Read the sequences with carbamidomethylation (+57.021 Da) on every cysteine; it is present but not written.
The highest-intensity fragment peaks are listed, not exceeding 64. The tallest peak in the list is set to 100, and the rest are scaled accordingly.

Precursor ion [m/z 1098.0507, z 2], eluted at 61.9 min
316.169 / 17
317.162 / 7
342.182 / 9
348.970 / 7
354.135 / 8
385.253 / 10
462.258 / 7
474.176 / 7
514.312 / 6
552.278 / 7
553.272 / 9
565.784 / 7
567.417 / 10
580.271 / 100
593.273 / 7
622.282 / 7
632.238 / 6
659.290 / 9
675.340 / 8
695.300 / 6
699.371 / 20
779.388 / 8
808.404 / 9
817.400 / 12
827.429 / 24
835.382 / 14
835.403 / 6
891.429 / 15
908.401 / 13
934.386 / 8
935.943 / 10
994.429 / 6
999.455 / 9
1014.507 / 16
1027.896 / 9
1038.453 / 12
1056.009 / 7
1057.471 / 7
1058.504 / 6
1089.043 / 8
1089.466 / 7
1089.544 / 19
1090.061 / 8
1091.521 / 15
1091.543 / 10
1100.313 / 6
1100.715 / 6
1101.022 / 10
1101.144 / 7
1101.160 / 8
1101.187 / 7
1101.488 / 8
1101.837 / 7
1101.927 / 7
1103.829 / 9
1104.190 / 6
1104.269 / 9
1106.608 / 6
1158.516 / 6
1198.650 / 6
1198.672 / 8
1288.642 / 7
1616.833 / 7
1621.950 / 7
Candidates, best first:
1) PAFYTPTGYGTLVQEGGAPIR: 90%
Chemical formula: C101H151N25O30; Share of listed intensity explained: 30%; Backbone bonds with an ion: 5 of 20; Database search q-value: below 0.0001; Peptide ends: one end was not made by the enzyme; Residues whose order the peaks leave open: P1-T5, P6-G8, Y9-V13, E15-A18, P19-R21
Labelled peaks: 385.253 is y3+; 552.278 is a5+; 580.271 is b5+; 699.371 is y7+; 827.429 is y8+; 835.382 is b8+; 1089.043 is precursor-H2O++; 1089.544 is precursor-NH3++

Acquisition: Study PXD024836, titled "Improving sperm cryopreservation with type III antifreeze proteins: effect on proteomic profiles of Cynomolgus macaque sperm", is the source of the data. Experimental condition: organism: Macaca fascicularis; material: sperm. Cleavage enzyme: trypsin. Acquisition was done on timsTOF Pro.